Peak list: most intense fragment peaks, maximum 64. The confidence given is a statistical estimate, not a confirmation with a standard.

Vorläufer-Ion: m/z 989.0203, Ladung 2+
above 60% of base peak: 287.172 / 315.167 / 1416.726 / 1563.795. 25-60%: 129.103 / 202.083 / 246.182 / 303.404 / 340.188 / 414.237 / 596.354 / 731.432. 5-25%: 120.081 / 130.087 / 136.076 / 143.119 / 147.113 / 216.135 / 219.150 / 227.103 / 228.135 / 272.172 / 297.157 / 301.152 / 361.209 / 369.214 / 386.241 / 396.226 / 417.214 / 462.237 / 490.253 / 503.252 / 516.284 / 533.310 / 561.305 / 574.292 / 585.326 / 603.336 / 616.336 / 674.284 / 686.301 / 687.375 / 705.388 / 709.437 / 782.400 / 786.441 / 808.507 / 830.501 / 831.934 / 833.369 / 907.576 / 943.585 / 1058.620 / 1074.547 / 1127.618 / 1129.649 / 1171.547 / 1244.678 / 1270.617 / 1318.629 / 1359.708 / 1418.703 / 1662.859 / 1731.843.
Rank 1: SGGIVFGDDADLVKLEDVK (0.99)
Modified residues: none; Chemical formula: C87H141N21O31; Intensity explained: 68%; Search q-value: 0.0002; Protein match: Heat shock protein 60A (Hsp60A, O02649); Protein positions: 316-334; Taxon: Drosophila melanogaster; Observed mass: 1976.026 Da; Stretches of unproven order: S1-G3
Assignments:
147.113	y1
246.182	y2
361.209	y3
490.253	y4
603.336	y5
731.432	y6
830.501	y7
943.585	y8
1058.620	y9
1129.649	y10
1244.678	y11
1359.708	y12
1416.726	y13
1563.795	y14
782.400	y14++
1662.859	y15
831.934	y15++
202.083	b3
315.167	b4
414.237	b5
561.305	b6
1731.843	b17
129.103	y1-H2O
130.087	y1-NH3
585.326	y5-H2O
297.157	b4-H2O
396.226	b5-H2O
287.172	a4
386.241	a5
533.310	a6
228.135	int. GGI
120.081	F immonium

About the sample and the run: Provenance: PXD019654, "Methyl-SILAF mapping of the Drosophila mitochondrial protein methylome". Organism: Drosophila melanogaster. Digestion enzyme: trypsin. MS2 fragmentation method: HCD.